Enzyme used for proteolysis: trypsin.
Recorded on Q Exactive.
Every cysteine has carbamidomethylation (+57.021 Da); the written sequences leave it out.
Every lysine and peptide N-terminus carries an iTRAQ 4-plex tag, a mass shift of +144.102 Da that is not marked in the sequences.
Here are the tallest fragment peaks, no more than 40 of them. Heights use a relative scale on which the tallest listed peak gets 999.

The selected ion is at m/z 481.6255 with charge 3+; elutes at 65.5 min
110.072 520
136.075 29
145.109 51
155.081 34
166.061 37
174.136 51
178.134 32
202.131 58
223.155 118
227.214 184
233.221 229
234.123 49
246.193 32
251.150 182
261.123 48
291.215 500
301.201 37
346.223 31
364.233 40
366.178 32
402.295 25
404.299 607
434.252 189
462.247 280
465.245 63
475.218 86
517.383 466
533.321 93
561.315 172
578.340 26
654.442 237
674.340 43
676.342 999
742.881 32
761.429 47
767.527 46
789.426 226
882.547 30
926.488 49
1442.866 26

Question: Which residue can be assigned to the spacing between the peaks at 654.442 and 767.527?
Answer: They sit 113.085 apart, and that matches leucine or isoleucine (L/I) (residue mass 113.084).

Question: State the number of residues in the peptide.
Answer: The peptide has 10 residues.

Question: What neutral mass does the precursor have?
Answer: 1441.855 Da; that is (m/z − 1.00728) times 3.

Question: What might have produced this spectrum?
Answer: GPYVDLHLLK [very high, 99%]

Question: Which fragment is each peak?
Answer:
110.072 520 immonium H
136.075 29 immonium Y
145.109 51 cleaved tag
155.081 34 unknown
166.061 37 unknown
174.136 51 a1
178.134 32 unknown
202.131 58 b1
223.155 118 internal-LH-CO
227.214 184 unknown
233.221 229 unknown
234.123 49 unknown
246.193 32 unknown
251.150 182 internal-LH
261.123 48 internal-PY
291.215 500 y1
301.201 37 unknown
346.223 31 unknown
364.233 40 internal-LHL
366.178 32 internal-DLH
402.295 25 unknown
404.299 607 y2
434.252 189 a3
462.247 280 b3
465.245 63 internal-VDLH
475.218 86 internal-PYVD
517.383 466 y3
533.321 93 a4
561.315 172 b4
578.340 26 unknown
654.442 237 y4
674.340 43 unknown
676.342 999 b5
742.881 32 unknown
761.429 47 a6
767.527 46 y5
789.426 226 b6
882.547 30 y6
926.488 49 b7
1442.866 26 parent